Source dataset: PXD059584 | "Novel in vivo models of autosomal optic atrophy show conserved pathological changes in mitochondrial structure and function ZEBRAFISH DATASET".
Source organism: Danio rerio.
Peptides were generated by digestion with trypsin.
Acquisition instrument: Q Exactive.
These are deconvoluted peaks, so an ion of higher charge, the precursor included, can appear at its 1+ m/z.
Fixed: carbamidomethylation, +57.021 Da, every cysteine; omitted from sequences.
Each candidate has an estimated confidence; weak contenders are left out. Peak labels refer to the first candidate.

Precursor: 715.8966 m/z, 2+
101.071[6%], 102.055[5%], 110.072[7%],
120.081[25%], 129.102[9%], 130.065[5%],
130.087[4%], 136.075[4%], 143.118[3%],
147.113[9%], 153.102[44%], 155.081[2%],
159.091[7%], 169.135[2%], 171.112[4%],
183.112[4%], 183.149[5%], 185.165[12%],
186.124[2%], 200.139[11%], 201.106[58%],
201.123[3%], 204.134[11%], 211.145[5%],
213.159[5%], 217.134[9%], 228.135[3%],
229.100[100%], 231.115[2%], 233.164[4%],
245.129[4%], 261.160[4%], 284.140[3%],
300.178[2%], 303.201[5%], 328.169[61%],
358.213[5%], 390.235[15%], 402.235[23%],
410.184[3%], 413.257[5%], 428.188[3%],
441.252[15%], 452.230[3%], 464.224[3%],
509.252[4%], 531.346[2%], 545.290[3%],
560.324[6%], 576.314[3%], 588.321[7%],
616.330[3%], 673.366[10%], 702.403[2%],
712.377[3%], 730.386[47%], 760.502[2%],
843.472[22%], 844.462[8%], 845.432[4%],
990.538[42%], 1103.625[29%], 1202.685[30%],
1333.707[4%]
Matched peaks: 147.113 (y1) | 204.134 (y2) | 303.201 (y3) | 390.235 (y4) | 576.314 (y5) | 673.366 (y6) | 730.386 (y7) | 843.472 (y8) | 990.538 (y9) | 1103.625 (y10) | 1202.685 (y11) | 229.100 (b2) | 328.169 (b3) | 441.252 (b4) | 588.321 (b5) | 129.102 (y1-H2O) | 130.087 (y1-NH3) | 186.124 (y2-H2O) | 712.377 (y7-H2O) | 201.106 (a2) | 413.257 (a4) | 560.324 (a5) | 143.118 (LG-CO internal) | 155.081 (GP internal) | 171.112 (LG internal) | 185.165 (VL-CO internal) | 213.159 (VL internal) | 231.115 (MV internal) | 233.164 (LF-CO internal) | 261.160 (LF internal) | 284.140 (PW internal) | 120.081 (immonium F) | 159.091 (immonium W)
Peptide call: PMVLFLGPWSVGK 99%
Formula: C70H107N15O15S | Mass error: -0.4 ppm | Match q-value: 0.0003 | Observed mass: 1429.779 Da | Order not shown by the fragments: P1-M2